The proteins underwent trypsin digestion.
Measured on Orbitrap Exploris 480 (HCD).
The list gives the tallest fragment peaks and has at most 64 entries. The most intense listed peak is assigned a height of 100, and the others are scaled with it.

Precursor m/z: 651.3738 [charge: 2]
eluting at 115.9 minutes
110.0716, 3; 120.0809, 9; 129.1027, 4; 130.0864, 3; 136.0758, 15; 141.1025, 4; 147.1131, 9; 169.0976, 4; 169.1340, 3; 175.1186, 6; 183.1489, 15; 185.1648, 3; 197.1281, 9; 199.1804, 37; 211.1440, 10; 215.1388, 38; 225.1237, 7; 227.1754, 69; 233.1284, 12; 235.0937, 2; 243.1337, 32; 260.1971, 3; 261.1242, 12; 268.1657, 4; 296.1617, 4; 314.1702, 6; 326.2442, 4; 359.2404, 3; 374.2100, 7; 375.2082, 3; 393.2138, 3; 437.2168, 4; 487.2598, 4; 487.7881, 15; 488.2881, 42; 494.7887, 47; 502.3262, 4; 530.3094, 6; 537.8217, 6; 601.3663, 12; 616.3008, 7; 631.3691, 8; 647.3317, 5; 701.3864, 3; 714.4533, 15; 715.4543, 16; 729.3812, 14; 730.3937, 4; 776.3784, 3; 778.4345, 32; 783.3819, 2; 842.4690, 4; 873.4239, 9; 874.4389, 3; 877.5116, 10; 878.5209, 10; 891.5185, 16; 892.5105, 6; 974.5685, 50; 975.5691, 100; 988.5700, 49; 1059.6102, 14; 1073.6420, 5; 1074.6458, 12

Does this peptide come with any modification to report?
No, none.

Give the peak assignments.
[(147.1131, "y1 +K"), (260.1971, "y2 +I"), (502.3262, "y4 +EL"), (631.3691, "y5 +E"), (778.4345, "y6 +F"), (891.5185, "y7 +L"), (988.5700, "y8 +P"), (494.7887, "y8^2"), (1059.6102, "y9 +A"), (530.3094, "y9^2"), (243.1337, "b2 +EL"), (314.1702, "b3 +A"), (129.1027, "y1-H2O"), (130.0864, "y1-NH3"), (225.1237, "b2-H2O"), (296.1617, "b3-H2O"), (393.2138, "b4-H2O"), (215.1388, "a2"), (616.3008, "PLFEE internal"), (729.3812, "PLFEEL internal"), (120.0809, "Imm-F")]

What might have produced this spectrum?
ELAPLFEELIK - near certain

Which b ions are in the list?
b2 and b3.

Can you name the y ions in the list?
y1, y2, y4, y5, y6, y7, y8 and y9.

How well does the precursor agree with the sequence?
The calculated m/z comes out at 651.3712, for an error of +4.0 ppm.

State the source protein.
Ragulator complex protein LAMTOR3 (Lamtor3, Q5U204), residues 109 to 119.